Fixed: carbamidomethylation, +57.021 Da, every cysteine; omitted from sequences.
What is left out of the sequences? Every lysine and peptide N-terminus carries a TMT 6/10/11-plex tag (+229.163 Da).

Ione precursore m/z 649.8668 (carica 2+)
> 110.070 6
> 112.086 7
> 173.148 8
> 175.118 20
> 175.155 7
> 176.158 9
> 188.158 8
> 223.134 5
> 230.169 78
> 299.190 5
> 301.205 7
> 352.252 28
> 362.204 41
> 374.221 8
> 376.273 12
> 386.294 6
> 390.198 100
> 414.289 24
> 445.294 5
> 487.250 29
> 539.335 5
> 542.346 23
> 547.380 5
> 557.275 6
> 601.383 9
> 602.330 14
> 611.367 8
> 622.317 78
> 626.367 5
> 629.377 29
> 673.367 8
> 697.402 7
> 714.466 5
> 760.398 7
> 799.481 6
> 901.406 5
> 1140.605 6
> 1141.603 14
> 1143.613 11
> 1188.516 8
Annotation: y1 +K = 376.273, y2 +Y = 539.335, y3 +S = 626.367, y4 +A = 697.402, b2 +GS = 374.221, b4 +VE = 602.330, b5 +A = 673.367, b6 +S = 760.398, a3 = 445.294, whole tag = 230.169
Top candidate: GSVEASYK 0.80; or something unlisted 0.20
Observed mass: 1297.719 Da

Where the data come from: For digestion, trypsin was used. Fragmentation type: HCD.